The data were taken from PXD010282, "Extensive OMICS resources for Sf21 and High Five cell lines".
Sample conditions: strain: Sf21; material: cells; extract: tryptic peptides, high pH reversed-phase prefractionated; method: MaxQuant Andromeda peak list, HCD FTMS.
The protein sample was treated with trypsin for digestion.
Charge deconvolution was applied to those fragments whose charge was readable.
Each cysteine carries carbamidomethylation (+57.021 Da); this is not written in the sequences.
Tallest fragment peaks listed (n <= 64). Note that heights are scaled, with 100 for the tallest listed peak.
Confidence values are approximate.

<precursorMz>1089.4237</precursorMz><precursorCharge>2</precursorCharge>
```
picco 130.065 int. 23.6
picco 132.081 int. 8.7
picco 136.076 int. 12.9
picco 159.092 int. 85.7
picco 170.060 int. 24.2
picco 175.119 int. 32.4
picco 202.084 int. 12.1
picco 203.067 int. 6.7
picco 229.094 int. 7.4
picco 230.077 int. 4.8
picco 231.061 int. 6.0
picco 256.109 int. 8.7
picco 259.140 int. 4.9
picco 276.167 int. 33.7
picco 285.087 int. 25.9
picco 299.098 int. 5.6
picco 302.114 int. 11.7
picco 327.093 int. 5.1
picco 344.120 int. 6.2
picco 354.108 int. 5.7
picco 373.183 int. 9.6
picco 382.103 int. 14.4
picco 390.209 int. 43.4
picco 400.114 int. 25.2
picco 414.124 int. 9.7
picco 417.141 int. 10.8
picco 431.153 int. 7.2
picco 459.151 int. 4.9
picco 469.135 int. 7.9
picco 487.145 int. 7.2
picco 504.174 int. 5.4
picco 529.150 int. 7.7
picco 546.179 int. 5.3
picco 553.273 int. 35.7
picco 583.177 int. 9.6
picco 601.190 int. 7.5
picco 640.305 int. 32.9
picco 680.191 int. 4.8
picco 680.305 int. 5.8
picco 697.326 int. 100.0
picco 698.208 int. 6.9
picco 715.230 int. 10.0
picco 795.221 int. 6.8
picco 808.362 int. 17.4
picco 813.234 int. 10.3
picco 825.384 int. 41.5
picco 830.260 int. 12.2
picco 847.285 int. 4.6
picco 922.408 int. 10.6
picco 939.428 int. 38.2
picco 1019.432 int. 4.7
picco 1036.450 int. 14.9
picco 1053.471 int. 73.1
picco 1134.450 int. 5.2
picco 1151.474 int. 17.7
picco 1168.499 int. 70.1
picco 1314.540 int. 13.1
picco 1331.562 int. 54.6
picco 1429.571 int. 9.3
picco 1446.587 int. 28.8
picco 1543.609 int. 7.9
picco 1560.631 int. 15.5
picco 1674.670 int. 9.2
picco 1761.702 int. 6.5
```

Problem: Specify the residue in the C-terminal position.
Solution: It is arginine (R).

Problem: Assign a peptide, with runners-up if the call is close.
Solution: WDDSNNDYDNNQGSYNTR
Est. probability: 99%

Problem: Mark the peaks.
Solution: immonium Y (136.076) | immonium W (159.092) | y1 (175.119) | int SN (202.084) | int DS (203.067) | int NN (229.094) | int ND (230.077) | int DD (231.061) | y2-17 (259.140) | y2 (276.167) | b2 (302.114) | int NND (344.120) | y3-17 (373.183) | y3 (390.209) | b3 (417.141) | int DSNN (431.153) | b4 (504.174) | y4 (553.273) | b5-17 (601.190) | y5 (640.305) | y6-17 (680.305) | y6 (697.326) | b6-17 (715.230) | y7-17 (808.362) | y7 (825.384) | b7-17 (830.260) | b7 (847.285) | y8-17 (922.408) | y8 (939.428) | y9-17 (1036.450) | y9 (1053.471) | y10-17 (1151.474) | y10 (1168.499) | y11-17 (1314.540) | y11 (1331.562) | y12-17 (1429.571) | y12 (1446.587) | y13-17 (1543.609) | y13 (1560.631) | y14 (1674.670) | y15 (1761.702)

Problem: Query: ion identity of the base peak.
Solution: The ion at m/z 697.326 is y6, corresponding to the last 6 residues (GSYNTR), charge 1+.

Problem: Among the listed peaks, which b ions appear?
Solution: b2, b3, b4 and b7.